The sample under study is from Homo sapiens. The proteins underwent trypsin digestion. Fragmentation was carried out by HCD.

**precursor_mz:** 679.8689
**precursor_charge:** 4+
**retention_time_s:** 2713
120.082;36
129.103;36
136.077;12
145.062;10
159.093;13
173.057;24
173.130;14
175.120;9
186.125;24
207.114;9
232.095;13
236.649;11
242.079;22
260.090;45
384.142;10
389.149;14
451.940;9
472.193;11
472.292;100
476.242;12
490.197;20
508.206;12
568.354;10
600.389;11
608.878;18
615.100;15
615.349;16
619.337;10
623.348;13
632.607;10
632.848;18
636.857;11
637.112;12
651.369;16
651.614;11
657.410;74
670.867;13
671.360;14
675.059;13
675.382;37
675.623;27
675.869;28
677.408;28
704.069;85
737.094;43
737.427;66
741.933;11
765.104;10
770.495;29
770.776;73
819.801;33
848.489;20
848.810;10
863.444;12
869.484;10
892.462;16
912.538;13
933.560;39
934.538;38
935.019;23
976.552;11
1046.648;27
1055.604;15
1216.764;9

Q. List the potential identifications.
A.
* DGSFTVSAQKNVEHGIIYIGKPSLR, 0.99

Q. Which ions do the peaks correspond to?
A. immonium F = 120.082; immonium Y = 136.077; a_2 = 145.062; b_2 = 173.057; y_1 = 175.120; internal GK = 186.125; a_3 = 232.095; y_4^2 = 236.649; b_3-18 = 242.079; b_3 = 260.090; b_4-18 = 389.149; y_12^3 = 451.940; y_4 = 472.292; b_5-18 = 490.197; b_5 = 508.206; y_5 = 600.389; y_11^2 = 608.878; y_22^4 = 615.100; y_22^4 13C = 615.349; y_23^4 = 636.857; y_23^4 13C = 637.112; y_6 = 657.410; y_18^3 = 675.059; precursor-17^4 = 675.623; precursor-17^4 13C = 675.869; y_12^2 = 677.408; y_19^3 = 704.069; y_20^3 = 737.094; y_20^3 13C = 737.427; y_13^2 = 741.933; y_7 = 770.495; y_21^3 = 770.776; y_22^3 = 819.801; y_15^2 = 848.489; y_23^3 = 848.810; b_17^2 = 892.462; y_16^2 = 912.538; y_8 = 933.560; y_9 = 1046.648; y_19^2 = 1055.604; y_11 = 1216.764